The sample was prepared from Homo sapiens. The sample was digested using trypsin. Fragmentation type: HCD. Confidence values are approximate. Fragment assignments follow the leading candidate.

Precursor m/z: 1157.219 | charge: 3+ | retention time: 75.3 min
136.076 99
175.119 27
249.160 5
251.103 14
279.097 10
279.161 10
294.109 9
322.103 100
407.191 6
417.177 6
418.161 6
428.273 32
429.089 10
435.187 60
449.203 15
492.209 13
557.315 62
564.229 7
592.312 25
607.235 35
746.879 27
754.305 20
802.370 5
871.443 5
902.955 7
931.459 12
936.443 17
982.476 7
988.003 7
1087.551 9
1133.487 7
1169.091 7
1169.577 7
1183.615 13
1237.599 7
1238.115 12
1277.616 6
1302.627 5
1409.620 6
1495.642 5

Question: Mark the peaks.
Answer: y1 at 175.119, y3 at 428.273, y4 at 557.315, y4++ at 279.161, y7 at 871.443, y10 at 1183.615, y10++ at 592.312, y13++ at 746.879, y16++ at 902.955, y17++ at 931.459, y18++ at 988.003, y20++ at 1087.551, y21++ at 1169.091, b2 at 322.103, b3 at 435.187, b4 at 492.209, b5 at 607.235, b6 at 754.305, b9 at 1133.487, b12 at 1495.642, y8-NH3 at 982.476, b3-H2O at 417.177, a2 at 294.109, a3 at 407.191, internal-YLGD at 449.203, Imm-Y at 136.076

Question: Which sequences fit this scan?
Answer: [Carbamyl]-DYLGDFIEHYAQLGPSQPPDLAQAQDEPRR - high, 99%

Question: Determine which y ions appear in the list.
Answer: y1, y3, y4, y7, y10, y13, y16, y17, y18, y20 and y21.